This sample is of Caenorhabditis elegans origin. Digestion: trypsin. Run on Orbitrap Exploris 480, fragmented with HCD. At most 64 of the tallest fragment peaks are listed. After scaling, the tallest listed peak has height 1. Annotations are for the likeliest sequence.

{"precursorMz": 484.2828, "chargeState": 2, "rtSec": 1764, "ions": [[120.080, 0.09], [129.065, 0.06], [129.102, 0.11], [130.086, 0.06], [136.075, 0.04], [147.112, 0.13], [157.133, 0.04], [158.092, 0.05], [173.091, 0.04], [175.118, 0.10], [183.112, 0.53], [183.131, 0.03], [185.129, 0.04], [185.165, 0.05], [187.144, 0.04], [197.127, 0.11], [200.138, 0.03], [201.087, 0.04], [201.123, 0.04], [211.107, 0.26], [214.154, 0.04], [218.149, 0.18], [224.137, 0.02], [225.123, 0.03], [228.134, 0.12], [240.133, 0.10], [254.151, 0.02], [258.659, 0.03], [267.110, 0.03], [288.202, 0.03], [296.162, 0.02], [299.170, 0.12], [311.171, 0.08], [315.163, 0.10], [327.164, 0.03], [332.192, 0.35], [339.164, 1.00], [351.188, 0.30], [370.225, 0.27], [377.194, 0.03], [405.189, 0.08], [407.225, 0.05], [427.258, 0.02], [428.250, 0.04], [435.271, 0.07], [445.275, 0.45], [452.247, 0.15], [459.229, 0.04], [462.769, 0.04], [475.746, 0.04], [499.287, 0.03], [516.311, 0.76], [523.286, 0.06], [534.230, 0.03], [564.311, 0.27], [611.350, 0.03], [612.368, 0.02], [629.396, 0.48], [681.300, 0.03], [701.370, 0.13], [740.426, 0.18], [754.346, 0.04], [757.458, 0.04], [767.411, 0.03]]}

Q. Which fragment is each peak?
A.
y1-NH3: 158.092
y1: 175.118
a2: 197.127
b2: 225.123
y4²⁺: 258.659
y2: 288.202
a3: 311.171
b3: 339.164
b4: 452.247
y4-NH3: 499.287
y4: 516.311
y5-NH3: 612.368
y5: 629.396

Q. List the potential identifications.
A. [Gln->pyro-Glu]-QINLDLLR (0.95)

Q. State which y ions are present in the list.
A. y1, y2, y4 and y5.

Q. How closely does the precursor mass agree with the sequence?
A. Referenced to the computed m/z of 484.2822, the error is +1.3 ppm.